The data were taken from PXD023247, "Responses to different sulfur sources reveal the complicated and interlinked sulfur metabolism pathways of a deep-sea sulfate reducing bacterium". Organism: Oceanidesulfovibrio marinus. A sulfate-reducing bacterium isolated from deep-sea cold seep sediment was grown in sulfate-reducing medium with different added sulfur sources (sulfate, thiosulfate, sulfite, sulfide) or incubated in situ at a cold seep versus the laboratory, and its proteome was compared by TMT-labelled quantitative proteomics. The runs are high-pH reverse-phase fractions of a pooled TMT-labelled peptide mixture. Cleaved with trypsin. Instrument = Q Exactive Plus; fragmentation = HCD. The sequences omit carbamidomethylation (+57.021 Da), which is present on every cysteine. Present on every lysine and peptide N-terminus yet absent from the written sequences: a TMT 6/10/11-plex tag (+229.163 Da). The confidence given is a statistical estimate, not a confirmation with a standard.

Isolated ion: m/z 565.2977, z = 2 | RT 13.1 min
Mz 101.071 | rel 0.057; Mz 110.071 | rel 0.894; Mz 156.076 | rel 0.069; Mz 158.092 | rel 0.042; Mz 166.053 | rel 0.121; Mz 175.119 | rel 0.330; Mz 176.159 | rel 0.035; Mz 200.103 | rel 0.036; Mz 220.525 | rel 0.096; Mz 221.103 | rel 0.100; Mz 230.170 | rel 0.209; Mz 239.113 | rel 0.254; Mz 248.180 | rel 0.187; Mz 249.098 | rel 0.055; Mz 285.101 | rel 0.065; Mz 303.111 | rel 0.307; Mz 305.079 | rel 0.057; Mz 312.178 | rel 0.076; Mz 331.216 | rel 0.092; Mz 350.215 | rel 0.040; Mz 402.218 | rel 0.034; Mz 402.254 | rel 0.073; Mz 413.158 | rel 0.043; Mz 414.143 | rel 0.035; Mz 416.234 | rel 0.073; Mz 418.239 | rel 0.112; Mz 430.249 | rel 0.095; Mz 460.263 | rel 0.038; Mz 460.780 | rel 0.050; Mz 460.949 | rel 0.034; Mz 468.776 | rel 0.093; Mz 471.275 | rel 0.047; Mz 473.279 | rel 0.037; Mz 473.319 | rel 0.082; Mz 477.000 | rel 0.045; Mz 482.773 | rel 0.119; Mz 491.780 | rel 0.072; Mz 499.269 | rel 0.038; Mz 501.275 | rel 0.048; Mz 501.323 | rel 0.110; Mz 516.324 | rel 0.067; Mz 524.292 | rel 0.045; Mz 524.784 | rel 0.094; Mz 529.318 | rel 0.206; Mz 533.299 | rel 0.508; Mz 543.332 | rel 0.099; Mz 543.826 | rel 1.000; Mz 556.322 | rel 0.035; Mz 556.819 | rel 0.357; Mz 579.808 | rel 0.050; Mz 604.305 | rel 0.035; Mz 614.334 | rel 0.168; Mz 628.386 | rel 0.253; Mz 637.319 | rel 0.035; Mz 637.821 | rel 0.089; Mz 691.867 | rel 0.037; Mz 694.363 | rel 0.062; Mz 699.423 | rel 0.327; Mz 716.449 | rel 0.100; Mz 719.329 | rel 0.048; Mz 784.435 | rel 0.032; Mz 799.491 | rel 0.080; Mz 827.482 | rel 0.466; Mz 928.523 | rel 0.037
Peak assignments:
m/z 166.053: y1
m/z 303.111: y2
m/z 430.249: b2
m/z 529.318: b3
m/z 628.386: b4
m/z 699.423: b5
m/z 827.482: b6
m/z 482.773: b7++
m/z 239.113: y2-CH4SO
m/z 285.101: y2-H2O
m/z 413.158: y3-H2O
m/z 414.143: y3-NH3
m/z 402.254: a2
m/z 501.323: a3
m/z 799.491: a6
m/z 533.299: prec-CH4SO++
m/z 101.071: Imm-Q
m/z 110.071: Imm-H
m/z 230.170: intact tag
Rank 1: AEVVAQHM[Oxidation]
How sure: 99%
Not ruled out: none in contention
Elemental formula: C45[13C]4H81N12[15N]O15S; Matched intensity: 49%; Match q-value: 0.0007; Protein match: Rhodanese-like domain-containing protein (DQK91_14105, A0A6P1ZFZ2); Residues: 104-111; Protein's organism: Oceanidesulfovibrio marinus; Neutral mass: 1128.581 Da; Cleavage: one end was not made by the enzyme